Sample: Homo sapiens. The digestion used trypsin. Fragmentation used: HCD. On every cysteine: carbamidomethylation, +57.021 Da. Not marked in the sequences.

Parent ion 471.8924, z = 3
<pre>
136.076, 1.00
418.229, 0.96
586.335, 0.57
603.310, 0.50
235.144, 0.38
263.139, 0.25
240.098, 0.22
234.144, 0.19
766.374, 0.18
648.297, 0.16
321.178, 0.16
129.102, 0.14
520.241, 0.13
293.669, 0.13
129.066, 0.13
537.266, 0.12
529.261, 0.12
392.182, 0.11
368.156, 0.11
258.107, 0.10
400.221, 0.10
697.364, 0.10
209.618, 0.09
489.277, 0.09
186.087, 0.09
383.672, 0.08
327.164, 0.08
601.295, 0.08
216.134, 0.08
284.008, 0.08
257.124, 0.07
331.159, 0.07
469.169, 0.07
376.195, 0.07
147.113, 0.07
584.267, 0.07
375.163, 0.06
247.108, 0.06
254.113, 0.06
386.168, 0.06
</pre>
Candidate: YVEQQYGQPSSK, 0.99
Modified residues: none
Theoretical neutral mass: 1412.6572 Da
Error: -1.3 ppm
Source protein: Solute carrier organic anion transporter family member 1B1 (SLCO1B1, Q9Y6L6)
Matched peaks: y1 147.113, y2 234.144, y3 321.178, y4 418.229, y4^2 209.618, y6 603.310, y7 766.374, b2 263.139, b3 392.182, b4 520.241, b5 648.297, y1-H2O 129.102, y2-H2O 216.134, y4-H2O 400.221, y5-NH3 529.261, a2 235.144, internal-GQ 186.087, internal-EQ-H2O 240.098, internal-QQ 257.124, internal-EQ 258.107, internal-EQQ-H2O 368.156, internal-EQQ 386.168, Imm-Y 136.076